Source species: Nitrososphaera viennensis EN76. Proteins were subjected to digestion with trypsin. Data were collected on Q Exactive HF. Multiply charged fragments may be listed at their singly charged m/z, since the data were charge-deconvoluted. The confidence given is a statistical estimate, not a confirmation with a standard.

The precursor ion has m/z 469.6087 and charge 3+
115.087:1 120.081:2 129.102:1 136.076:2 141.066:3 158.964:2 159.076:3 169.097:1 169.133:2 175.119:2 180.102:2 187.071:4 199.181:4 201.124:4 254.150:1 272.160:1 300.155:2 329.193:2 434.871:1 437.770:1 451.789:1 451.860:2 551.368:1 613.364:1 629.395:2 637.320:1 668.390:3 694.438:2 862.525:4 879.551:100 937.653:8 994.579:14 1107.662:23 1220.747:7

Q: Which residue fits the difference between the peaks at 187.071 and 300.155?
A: Taking the difference yields 113.084, in agreement with leucine or isoleucine (L/I), residue mass 113.084.

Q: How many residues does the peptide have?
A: 13 residues long.

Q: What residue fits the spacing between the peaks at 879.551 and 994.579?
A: A gap of 115.028 fits aspartate (D), residue mass 115.027.

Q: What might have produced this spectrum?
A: ADIIDPALLRPGR (0.99)

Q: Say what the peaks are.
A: 175.119: y1 | 329.193: y3 | 879.551: y8 | 994.579: y9 | 1107.662: y10 | 1220.747: y11 | 668.390: y12 2+ | 187.071: b2 | 300.155: b3 | 694.438: y6-NH3 | 862.525: y8-NH3 | 159.076: a2 | 272.160: a3 | 169.097: internal PA | 551.368: internal PALLR

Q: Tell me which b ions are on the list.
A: b2 and b3.

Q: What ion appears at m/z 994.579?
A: The m/z 994.579 peak is y9, meaning the last 9 residues (DPALLRPGR), charge 1+.

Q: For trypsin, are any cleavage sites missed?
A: Count: 0.

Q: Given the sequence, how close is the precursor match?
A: Theoretical m/z 469.6087; mass error +0.1 ppm.